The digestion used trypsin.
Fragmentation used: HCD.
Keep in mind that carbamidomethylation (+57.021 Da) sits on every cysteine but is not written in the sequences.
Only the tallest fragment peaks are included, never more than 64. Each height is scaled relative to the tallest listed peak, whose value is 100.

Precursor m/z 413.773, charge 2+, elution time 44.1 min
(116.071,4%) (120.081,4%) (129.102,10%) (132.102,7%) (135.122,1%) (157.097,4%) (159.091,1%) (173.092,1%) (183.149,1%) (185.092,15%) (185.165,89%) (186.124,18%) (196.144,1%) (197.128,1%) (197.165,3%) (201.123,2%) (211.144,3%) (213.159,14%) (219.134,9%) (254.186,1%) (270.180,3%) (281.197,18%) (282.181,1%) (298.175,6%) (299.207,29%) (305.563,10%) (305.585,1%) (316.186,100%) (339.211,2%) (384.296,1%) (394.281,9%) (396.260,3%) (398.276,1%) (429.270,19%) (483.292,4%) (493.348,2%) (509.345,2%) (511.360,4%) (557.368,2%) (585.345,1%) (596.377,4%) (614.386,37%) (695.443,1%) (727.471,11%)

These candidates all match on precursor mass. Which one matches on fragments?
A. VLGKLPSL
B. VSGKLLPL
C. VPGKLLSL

(A)

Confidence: almost certain, 99%
Fragment ions: 132.102 -> y1 | 219.134 -> y2 | 316.186 -> y3 | 429.270 -> y4 | 557.368 -> y5 | 614.386 -> y6 | 727.471 -> y7 | 213.159 -> b2 | 270.180 -> b3 | 398.276 -> b4 | 511.360 -> b5 | 695.443 -> b7 | 201.123 -> y2-H2O | 298.175 -> y3-H2O | 596.377 -> y6-H2O | 493.348 -> b5-H2O | 185.165 -> a2 | 157.097 -> internal-PS-CO | 183.149 -> internal-LP-CO | 185.092 -> internal-PS | 186.124 -> internal-GK | 211.144 -> internal-LP | 299.207 -> internal-LGK | 396.260 -> internal-GKLP